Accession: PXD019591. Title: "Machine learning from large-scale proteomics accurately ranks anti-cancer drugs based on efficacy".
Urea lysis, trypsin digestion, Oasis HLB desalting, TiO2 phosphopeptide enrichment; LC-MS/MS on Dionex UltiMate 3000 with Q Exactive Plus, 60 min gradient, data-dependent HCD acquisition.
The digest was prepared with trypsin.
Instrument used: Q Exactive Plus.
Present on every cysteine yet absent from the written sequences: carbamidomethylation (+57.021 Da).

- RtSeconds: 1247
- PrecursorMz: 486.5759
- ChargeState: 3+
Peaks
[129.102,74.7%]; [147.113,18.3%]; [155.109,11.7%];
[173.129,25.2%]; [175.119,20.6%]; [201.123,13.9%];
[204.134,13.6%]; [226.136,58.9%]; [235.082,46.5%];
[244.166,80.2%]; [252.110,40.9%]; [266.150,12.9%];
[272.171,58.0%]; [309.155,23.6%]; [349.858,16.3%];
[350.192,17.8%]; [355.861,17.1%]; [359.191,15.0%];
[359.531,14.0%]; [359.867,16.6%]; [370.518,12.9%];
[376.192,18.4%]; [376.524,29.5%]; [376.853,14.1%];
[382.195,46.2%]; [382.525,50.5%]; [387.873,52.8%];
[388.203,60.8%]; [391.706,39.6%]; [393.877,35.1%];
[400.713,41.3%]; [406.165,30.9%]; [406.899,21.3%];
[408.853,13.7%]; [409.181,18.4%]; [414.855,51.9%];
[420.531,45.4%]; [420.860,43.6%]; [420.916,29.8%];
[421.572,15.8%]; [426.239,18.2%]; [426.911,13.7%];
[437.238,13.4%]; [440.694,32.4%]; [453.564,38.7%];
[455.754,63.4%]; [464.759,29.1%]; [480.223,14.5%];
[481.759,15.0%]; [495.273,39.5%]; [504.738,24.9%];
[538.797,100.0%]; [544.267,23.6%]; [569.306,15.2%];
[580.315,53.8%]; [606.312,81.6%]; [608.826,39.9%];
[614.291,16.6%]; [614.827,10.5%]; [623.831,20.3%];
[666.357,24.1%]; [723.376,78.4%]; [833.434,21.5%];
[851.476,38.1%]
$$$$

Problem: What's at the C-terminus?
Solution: The residue is lysine (K).

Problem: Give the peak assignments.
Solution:
147.113	y1
244.166	y2
569.306	y5
666.357	y6
723.376	y7
851.476	y8
426.239	y8^2
538.797	y10^2
359.531	y10^3
201.123	b2
129.102	y1-H2O
481.759	y9-NH3^2
580.315	y11-H3PO4^2
623.831	y12-H3PO4^2
480.223	b9-NH3^2
173.129	a2
359.867	y10^3 M+1

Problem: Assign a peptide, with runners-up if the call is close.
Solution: LST(+79.97)PQKGPSTHPK (confident)